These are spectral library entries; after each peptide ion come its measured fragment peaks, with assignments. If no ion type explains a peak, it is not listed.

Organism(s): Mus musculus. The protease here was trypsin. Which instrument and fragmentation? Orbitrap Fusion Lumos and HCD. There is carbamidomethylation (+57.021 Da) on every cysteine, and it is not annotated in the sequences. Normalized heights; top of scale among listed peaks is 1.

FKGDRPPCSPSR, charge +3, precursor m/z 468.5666
120.0800/0.15 [imm. F]
129.1133/0.01 [imm. R]
175.1181/0.06 [y1]
259.1443/0.02 [b2-NH3]
262.1498/0.01 [y2]
276.1693/0.02 [b2]
329.1557/0.07 [GDR internal]
342.1769/0.01 [y3-NH3]
359.2027/0.01 [y3]
400.6895/0.05 [y7++]
419.5433/0.04 [y11+++]
446.2350/0.02 [y4]
470.2281/0.02 [y8-NH3++]
478.7398/0.14 [y8++]
536.2520/0.03 [y9++]
555.7599/0.03 [y10-H2O++]
564.7642/1.00 [y10++]
606.2657/0.01 [y5]
628.8114/0.18 [y11++]
703.3214/0.02 [y6]
800.3716/0.14 [y7]
Estimated confidence: 0.99

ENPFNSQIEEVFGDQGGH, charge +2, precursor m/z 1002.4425
156.0756/0.32 [y1]
213.0991/0.11 [y2]
217.1327/0.27 [PF-CO internal]
226.0808/0.11 [b2-H2O]
242.1497/0.14 [QI internal]
244.0920/0.40 [b2]
245.1282/0.23 [PF internal]
270.1186/0.25 [y3]
323.1379/0.12 [b3-H2O]
359.1712/0.61 [NPF internal]
381.1512/0.16 [y4-NH3]
398.1780/0.18 [y4]
446.2048/0.16 [PFNS internal]
513.2055/0.20 [y5]
570.2278/0.51 [y6]
574.2654/0.24 [PFNSQ internal]
671.2805/0.12 [b6-H2O]
687.3450/0.23 [PFNSQI internal]
717.2960/1.00 [y7]
799.3474/0.11 [b7-H2O]
816.3664/0.37 [y8]
872.3898/0.26 [y16-NH3++]
880.9001/0.57 [y16++]
913.4066/0.13 [b8-NH3]
927.3901/0.11 [y9-H2O]
945.4085/0.30 [y9]
1074.4500/0.49 [y10]
1187.5354/0.37 [y11]
1298.5774/0.09 [y12-NH3]
1402.6174/0.29 [y13]
1516.6700/0.13 [y14]
Estimated confidence: 0.99

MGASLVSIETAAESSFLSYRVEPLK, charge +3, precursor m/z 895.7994
147.1120/0.12 [y1]
173.1276/0.10 [SL-CO internal]
189.0683/0.23 [b2]
201.1224/0.12 [SL internal]
216.0965/0.07 [GAS internal]
260.1058/0.19 [b3]
329.1268/0.14 [b4-H2O]
329.1802/0.13 [GASL internal]
347.1385/0.07 [b4]
357.2489/0.36 [y3]
432.2278/0.14 [a5]
442.2126/0.16 [b5-H2O]
460.2153/0.13 [b5]
541.2801/0.09 [b6-H2O]
559.2903/0.07 [b6]
813.4255/0.08 [y14++]
848.9434/0.11 [y15++]
899.4728/0.26 [y16++]
963.9938/0.36 [y17++]
991.5524/0.18 [y8]
1020.5360/0.20 [y18++]
1055.5580/0.07 [y19-NH3++]
1064.0548/0.70 [y19++]
1064.5559/1.00 [y19++ iso1]
1104.6285/0.16 [y9]
1105.0743/0.07 [y20-NH3++]
1113.5880/0.46 [y20++]
1170.1327/0.11 [y21++]
1213.6270/0.06 [y22++]
1251.7137/0.10 [y10]
1338.7443/0.09 [y11]
1425.7639/0.11 [y12]
1554.8058/0.07 [y13]
1625.8761/0.06 [y14]
Estimated confidence: 0.99